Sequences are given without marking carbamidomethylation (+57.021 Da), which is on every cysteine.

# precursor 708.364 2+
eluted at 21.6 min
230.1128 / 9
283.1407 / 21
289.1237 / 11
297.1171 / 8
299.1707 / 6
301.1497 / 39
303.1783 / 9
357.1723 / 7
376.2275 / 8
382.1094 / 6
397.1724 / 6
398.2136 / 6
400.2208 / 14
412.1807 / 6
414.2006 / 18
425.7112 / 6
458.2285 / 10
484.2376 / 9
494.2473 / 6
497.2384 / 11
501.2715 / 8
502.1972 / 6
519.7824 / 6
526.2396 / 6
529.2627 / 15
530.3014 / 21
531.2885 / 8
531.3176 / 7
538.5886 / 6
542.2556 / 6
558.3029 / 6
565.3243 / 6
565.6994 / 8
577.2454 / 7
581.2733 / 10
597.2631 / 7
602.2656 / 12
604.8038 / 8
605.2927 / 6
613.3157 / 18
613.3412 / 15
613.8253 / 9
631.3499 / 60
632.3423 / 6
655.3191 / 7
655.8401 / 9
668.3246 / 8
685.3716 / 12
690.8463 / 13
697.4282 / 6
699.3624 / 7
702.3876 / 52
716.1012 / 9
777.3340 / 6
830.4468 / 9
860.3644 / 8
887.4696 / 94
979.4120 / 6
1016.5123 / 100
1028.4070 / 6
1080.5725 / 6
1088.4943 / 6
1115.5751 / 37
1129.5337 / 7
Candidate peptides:
#1 ATQVEGQATNLQR	confident, 99%
Mods: none
Calculated mass: 1414.7165 Da
Intensity explained: 62%
Bonds covered: 8 of 12
Taxon: Homo sapiens
Measured neutral mass: 1414.713 Da
Cleavage: one end was not made by the enzyme
Stretches of unproven order: A1-Q3, N10-L11, Q12-R13
Fragment matches:
230.1128 / 9 int TQ
283.1407 / 21 b3-H2O
289.1237 / 11 unassigned
297.1171 / 8 unassigned
299.1707 / 6 unassigned
301.1497 / 39 b3
303.1783 / 9 y2
357.1723 / 7 unassigned
376.2275 / 8 unassigned
382.1094 / 6 unassigned
397.1724 / 6 unassigned
398.2136 / 6 unassigned
400.2208 / 14 b4
412.1807 / 6 unassigned
414.2006 / 18 int QVEG
425.7112 / 6 unassigned
458.2285 / 10 unassigned
484.2376 / 9 unassigned
494.2473 / 6 unassigned
497.2384 / 11 unassigned
501.2715 / 8 unassigned
502.1972 / 6 unassigned
519.7824 / 6 unassigned
526.2396 / 6 unassigned
529.2627 / 15 b5
530.3014 / 21 y4
531.2885 / 8 unassigned
531.3176 / 7 unassigned
538.5886 / 6 unassigned
542.2556 / 6 unassigned
558.3029 / 6 y10(2+)
565.3243 / 6 unassigned
565.6994 / 8 unassigned
577.2454 / 7 unassigned
581.2733 / 10 unassigned
597.2631 / 7 unassigned
602.2656 / 12 unassigned
604.8038 / 8 unassigned
605.2927 / 6 unassigned
613.3157 / 18 y11-H2O(2+)
613.3412 / 15 y5-H2O
613.8253 / 9 unassigned
631.3499 / 60 y5
632.3423 / 6 unassigned
655.3191 / 7 unassigned
655.8401 / 9 unassigned
668.3246 / 8 unassigned
685.3716 / 12 y6-NH3
690.8463 / 13 unassigned
697.4282 / 6 unassigned
699.3624 / 7 p-H2O(2+)
702.3876 / 52 y6
716.1012 / 9 unassigned
777.3340 / 6 unassigned
830.4468 / 9 y7
860.3644 / 8 unassigned
887.4696 / 94 y8
979.4120 / 6 unassigned
1016.5123 / 100 y9
1028.4070 / 6 unassigned
1080.5725 / 6 unassigned
1088.4943 / 6 unassigned
1115.5751 / 37 y10
1129.5337 / 7 unassigned

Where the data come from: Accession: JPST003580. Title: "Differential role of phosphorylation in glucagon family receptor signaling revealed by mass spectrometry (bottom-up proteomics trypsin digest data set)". Source species: Homo sapiens. The peptides come from proteins digested with trypsin.